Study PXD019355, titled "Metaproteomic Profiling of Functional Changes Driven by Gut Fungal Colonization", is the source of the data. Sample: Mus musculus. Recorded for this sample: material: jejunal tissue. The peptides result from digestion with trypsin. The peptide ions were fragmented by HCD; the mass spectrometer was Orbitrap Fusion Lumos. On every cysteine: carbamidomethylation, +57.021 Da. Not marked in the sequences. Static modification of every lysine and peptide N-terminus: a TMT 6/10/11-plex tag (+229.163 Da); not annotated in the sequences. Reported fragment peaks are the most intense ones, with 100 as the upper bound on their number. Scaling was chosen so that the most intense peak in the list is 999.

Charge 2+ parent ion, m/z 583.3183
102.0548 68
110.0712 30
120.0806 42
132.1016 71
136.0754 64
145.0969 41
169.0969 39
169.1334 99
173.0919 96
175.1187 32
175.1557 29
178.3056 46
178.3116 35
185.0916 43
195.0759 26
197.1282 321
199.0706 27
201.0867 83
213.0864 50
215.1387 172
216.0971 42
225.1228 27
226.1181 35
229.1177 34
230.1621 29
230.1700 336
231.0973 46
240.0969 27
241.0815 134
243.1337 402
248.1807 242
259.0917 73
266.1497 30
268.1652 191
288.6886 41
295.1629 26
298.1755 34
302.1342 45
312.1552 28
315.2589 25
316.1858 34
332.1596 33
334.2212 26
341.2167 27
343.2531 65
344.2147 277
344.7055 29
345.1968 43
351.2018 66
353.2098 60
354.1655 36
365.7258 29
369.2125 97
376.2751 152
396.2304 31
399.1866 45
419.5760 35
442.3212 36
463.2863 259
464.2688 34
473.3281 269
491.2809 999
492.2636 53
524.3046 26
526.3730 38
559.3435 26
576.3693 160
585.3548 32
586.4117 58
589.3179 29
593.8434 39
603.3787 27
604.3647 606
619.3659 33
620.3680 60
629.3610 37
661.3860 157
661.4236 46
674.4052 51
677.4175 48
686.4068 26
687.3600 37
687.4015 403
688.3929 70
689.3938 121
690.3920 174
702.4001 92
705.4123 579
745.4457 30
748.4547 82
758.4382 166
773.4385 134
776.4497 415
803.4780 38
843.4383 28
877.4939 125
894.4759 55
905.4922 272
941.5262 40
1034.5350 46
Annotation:
132.10: y1
344.21: b1
491.28: b2
604.36: b3
705.41: b4
776.45: b5
905.49: b6
1034.54: b7
243.13: y2-H2O
687.40: b4-H2O
688.39: b4-NH3
758.44: b5-H2O
463.29: a2
576.37: a3
677.42: a4
748.45: a5
877.49: a6
145.10: internal TA-CO
173.09: internal TA
197.13: internal IT-H2O
201.09: internal AE
215.14: internal IT
231.10: internal EE-CO
241.08: internal EE-H2O
259.09: internal EE
302.13: internal TAE
102.05: E immonium
120.08: F immonium
230.17: whole tag
Possible peptides:
- NFITAEEL	very high, 99%
Formula: C50[13C]4H85N10[15N]O17
Theoretical neutral mass: 1164.6229 Da
Mass error: -0.8 ppm
Explained intensity: 62%
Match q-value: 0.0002
Termini: one end was not made by the enzyme